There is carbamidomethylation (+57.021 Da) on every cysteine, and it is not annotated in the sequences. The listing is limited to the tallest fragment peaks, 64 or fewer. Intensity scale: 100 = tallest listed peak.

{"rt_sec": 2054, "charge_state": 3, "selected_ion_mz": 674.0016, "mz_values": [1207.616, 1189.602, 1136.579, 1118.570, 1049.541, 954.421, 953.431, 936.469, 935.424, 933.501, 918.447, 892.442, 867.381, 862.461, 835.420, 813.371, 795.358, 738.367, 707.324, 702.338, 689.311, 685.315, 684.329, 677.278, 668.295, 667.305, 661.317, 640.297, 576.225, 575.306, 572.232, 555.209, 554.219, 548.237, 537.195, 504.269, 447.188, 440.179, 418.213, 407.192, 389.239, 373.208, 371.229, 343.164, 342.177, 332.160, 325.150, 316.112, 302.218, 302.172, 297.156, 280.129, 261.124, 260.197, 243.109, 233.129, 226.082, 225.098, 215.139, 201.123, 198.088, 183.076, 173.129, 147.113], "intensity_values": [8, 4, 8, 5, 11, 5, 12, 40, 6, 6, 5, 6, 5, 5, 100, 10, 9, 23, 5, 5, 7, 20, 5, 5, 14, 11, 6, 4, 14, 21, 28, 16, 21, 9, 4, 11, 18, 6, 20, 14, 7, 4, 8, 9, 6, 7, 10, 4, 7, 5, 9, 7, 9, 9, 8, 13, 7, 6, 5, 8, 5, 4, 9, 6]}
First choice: QNVDDLQASLTPYADELK
Assignment confidence: 99%
Alternative assignments: none
Calculated mass: 2018.9797 Da
Precursor error: +1.6 ppm
Bond coverage: 15 of 17
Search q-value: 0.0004
Measured neutral mass: 2018.983 Da
Stretches of unproven order: Q1-N2
Assigned peaks: y1 147.113, internal-SL-CO 173.129, internal-SL 201.123, internal-LT 215.139, b2-H2O 225.098, b2-NH3 226.082, internal-PY-CO 233.129, b2 243.109, y2 260.197, internal-PY 261.124, internal-SLT 302.172, internal-ADE 316.112, b3-NH3 325.150, internal-PYA 332.160, b3 342.177, y3-H2O 371.229, internal-ASLT 373.208, y3 389.239, y7 2+ 418.213, b4-NH3 440.179, internal-PYAD 447.188, y4 504.269, b5-H2O 554.219, b5-NH3 555.209, b5 572.232, y5 575.306, b6-H2O 667.305, b6-NH3 668.295, b6 685.315, internal-PYADEL 689.311, y6 738.367, b7-H2O 795.358, b7 813.371, y7 835.420, b8-NH3 867.381, y8-H2O 918.447, y8 936.469, b9-H2O 953.431, b9-NH3 954.421, y9 1049.541, y10-H2O 1118.570, y10 1136.579, y11-H2O 1189.602, y11 1207.616

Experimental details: Sample species: Ursus arctos arctos. Sample details: material: blood plasma (EDTA); extract: 50K MWCO filter permeate. Protein cleavage by trypsin. The instrument in this experiment was Q Exactive HF; ions were fragmented by HCD.